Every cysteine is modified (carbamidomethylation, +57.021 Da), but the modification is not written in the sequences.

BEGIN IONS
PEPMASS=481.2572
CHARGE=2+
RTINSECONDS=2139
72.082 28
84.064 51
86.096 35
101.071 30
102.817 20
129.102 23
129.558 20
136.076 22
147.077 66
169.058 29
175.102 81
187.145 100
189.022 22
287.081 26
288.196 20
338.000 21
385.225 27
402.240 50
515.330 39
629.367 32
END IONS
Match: SSGTNLNLR (confidence 90%)
Theoretical neutral mass: 960.4989 Da
Error: +1.0 ppm
Explained intensity: 33%
Cleavages seen: 3 of 8
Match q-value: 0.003
Protein: ABC transporter, permease protein (SP_2231, A0A0H2US56)
Position in protein: 533-541
Protein's organism: Streptococcus pneumoniae
Residues the ladder does not order: S1-T4, N7-R9
Annotation:
86.096 → imm L/I
147.077 → a(2)
385.225 → y(3)-NH3
402.240 → y(3)
515.330 → y(4)
629.367 → y(5)

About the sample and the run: Sampled organism(s): Streptococcus pneumoniae TIGR4. Sample conditions: strain: TIGR4; material: purified 70S ribosome; extract: in-gel trypsin digest, three gel slices. Digestion protease: trypsin. Analysis was carried out on Q Exactive HF.